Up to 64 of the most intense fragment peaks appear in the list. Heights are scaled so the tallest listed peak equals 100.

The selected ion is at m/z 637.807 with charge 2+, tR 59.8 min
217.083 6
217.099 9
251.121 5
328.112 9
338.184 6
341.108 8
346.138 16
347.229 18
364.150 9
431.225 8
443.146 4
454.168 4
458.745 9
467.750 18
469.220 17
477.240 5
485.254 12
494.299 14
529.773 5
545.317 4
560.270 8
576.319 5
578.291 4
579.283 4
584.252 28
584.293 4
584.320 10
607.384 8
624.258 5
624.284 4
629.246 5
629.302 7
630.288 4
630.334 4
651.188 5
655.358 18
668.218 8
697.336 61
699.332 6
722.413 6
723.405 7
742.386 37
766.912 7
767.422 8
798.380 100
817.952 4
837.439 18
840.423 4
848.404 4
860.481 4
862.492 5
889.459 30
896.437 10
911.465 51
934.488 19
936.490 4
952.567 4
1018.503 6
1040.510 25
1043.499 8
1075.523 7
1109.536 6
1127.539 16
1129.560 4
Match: FSELTIDMYR 0.50 / FSELTLDMYR 0.50
Mass alone cannot separate the I and L versions.
Observed mass: 1273.599 Da
Assigned peaks for the first candidate: 217.083 = SE internal; 217.099 = b2-H2O; 338.184 = y2; 346.138 = b3-H2O; 364.150 = b3; 469.220 = y3; 477.240 = b4; 560.270 = b5-H2O; 578.291 = b5; 584.252 = y4; 629.302 = prec-NH3++; 697.336 = y5; 798.380 = y6; 911.465 = y7; 1040.510 = y8; 1109.536 = y9-H2O; 1127.539 = y9

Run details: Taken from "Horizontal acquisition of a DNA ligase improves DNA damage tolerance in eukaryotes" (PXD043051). The sample was obtained from Adineta vaga. Conditions of this sample: material: whole animal soluble protein extract. Enzyme: trypsin. MS/MS acquired on timsTOF Pro.